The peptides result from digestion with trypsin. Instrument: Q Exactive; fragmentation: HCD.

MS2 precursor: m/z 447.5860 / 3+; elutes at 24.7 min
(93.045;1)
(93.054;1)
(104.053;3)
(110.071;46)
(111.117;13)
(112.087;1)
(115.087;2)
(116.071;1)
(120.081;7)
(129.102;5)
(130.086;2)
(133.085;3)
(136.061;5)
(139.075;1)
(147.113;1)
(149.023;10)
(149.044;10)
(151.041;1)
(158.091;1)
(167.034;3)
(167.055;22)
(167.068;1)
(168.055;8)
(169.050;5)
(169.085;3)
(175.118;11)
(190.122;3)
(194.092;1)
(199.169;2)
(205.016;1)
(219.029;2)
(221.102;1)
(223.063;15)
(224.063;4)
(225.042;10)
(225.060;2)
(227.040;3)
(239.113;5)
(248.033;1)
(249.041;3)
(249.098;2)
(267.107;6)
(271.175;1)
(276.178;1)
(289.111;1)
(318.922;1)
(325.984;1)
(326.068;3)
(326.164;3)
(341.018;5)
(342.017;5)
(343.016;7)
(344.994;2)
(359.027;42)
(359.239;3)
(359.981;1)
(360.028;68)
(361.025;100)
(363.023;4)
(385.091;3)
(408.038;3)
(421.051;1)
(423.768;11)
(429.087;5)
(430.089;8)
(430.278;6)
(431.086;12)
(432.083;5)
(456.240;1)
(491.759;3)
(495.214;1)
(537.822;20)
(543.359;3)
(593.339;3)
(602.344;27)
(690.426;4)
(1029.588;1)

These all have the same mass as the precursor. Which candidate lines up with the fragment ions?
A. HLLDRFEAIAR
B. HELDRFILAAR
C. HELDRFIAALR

The peptide is HELDRFIAALR (C).

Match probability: 0.99
Labelled peaks:
175.118: y1
359.239: y3
430.278: y4
543.359: y5
690.426: y6
423.768: y7^2
537.822: y9^2
602.344: y10^2
267.107: b2
495.214: b4
326.164: b5^2
456.240: b7^2
491.759: b8^2
158.091: y1-NH3
271.175: y2-NH3
593.339: y10-H2O^2
249.098: b2-H2O
239.113: a2
110.071: immonium H
112.087: immonium R-NH3
120.081: immonium F